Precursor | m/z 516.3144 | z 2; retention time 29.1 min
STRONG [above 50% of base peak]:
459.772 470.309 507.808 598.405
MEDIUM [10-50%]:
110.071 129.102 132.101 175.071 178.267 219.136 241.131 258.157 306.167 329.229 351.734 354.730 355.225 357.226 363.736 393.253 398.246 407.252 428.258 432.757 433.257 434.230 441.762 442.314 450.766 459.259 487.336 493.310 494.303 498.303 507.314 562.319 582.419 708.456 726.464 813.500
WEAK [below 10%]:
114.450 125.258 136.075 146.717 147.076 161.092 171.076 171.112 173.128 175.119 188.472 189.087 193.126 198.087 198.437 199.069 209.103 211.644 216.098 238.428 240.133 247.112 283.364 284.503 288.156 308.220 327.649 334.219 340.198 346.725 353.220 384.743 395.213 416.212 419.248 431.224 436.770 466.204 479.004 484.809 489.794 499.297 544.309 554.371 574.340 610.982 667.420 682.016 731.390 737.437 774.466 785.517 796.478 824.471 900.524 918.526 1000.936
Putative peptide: TRVIKQSSL, probability 0.99
Mods: none
Molecular formula: C44H82N14O14
Monoisotopic mass: 1030.6135 Da
Precursor mass error: +0.7 ppm
Matched intensity: 59%
Cleavages seen: 7 of 8
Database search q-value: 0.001
Neutral mass: 1030.614 Da
Identified fragments:
470.31	b4
598.41	b5
507.81	prec-NH3++
726.46	b6
407.25	b7++
354.73	b6-H2O++
219.14	y2
507.31	prec-H2O++
450.77	b8++
175.07	int SS
258.16	b2
441.76	b8-H2O++
355.23	b6-NH3++
562.32	y5
442.31	a4
363.74	b6++
398.25	b7-H2O++
241.13	b2-NH3
357.23	b3
813.50	b7
306.17	y3
434.23	y4
132.10	y1
329.23	a3
708.46	b6-H2O
416.21	y4-H2O
774.47	y7
147.08	int SS-CO
900.52	b8
216.10	int QS
431.22	int KQSS
796.48	b7-NH3
340.20	b3-NH3
198.09	int QS-H2O
288.16	y3-H2O
544.31	y5-H2O

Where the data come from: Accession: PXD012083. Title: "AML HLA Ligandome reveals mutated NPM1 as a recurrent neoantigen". Sample source (organism): Homo sapiens. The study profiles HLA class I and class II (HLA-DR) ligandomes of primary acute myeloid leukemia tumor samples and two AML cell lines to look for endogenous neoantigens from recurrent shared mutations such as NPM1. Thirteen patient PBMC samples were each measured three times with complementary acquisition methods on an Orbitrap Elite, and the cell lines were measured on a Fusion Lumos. Sample conditions: clinical group: acute myeloid leukemia; extract: HLA-bound peptides (immunoprecipitation). Digestion: none; peptides measured without protease treatment. Fragmentation | HCD.